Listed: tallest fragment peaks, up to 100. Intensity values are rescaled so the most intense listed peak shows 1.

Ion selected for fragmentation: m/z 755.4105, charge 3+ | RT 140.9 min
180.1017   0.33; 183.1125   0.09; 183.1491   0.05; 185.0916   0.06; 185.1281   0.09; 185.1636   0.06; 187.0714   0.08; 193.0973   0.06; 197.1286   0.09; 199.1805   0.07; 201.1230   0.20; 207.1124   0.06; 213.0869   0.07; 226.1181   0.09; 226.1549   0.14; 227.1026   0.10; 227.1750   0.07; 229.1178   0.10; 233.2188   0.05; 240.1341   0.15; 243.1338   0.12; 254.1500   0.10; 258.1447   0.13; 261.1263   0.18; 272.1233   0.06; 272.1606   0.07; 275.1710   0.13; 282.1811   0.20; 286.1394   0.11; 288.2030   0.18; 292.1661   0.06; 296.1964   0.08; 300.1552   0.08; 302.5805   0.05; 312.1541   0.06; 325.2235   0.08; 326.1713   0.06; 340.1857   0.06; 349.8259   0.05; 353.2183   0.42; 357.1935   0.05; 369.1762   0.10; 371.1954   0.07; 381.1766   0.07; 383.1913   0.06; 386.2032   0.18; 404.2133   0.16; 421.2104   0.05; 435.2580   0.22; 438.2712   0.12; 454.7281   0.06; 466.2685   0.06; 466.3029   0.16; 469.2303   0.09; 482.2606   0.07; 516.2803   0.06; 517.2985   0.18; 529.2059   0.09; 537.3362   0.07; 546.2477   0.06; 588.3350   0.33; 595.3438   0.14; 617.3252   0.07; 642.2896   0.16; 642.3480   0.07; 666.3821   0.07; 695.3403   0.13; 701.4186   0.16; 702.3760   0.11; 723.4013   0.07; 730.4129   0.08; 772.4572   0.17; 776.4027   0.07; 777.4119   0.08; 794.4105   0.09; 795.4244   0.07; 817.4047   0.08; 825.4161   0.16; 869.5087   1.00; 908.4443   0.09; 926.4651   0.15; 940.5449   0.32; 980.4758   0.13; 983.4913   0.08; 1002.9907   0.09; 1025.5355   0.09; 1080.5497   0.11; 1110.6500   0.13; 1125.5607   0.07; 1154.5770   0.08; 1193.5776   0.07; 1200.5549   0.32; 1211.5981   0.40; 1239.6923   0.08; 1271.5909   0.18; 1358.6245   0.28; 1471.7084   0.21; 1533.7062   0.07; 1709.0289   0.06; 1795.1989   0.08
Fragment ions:
y2: 275.1710
y3: 404.2133
y4: 517.2985
y5: 588.3350
y6: 701.4186
y7: 772.4572
y8: 869.5087
y8 2+: 435.2580
y9: 940.5449
y11: 1110.6500
y12: 1239.6923
b3: 357.1935
b7: 825.4161
b8: 926.4651
b9: 1025.5355
b10: 1154.5770
b11: 1211.5981
y2-NH3: 258.1447
y3-H2O: 386.2032
b8-H2O 2+: 454.7281
b11-H2O: 1193.5776
int(APA): 240.1341
int(IAP): 282.1811
int(VEG): 286.1394
int(EGI): 300.1552
int(PEI): 340.1857
int(IAPA): 353.2183
int(IEQ): 371.1954
int(PAIAI): 466.3029
int(PEIE): 469.2303
int(PAIAIE): 595.3438
Proposed peptide: MPKPEIETVEGIAPAIAIEQK
Estimated probability: 0.99
Close rivals: n/a
Modified residues: none | Formula: C101H170N24O32S | Bond coverage: 14 of 20 | Source protein: UvrABC system protein A (uvrA2, Q8KF05) | Neutral mass: 2263.210 Da | Stretches of unproven order: M1-K3, P4-E7, Q20-K21
Probably mixed in: IM(+15.99)LGTYVLSAGYYDTYYKK (3+, m/z 755.71): b2 261.1263, y3 438.2712, b6 695.3403, b7 794.4105, y6 817.4047, y7 980.4758, y9 1200.5549, y10 1271.5909, y11 1358.6245, y12 1471.7084

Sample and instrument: The analysed material came from Chlorobaculum tepidum TLS. The sample: material: whole cell lysate; time: 20 hours post incubation. Proteolysis: trypsin. The fragmentation method was HCD.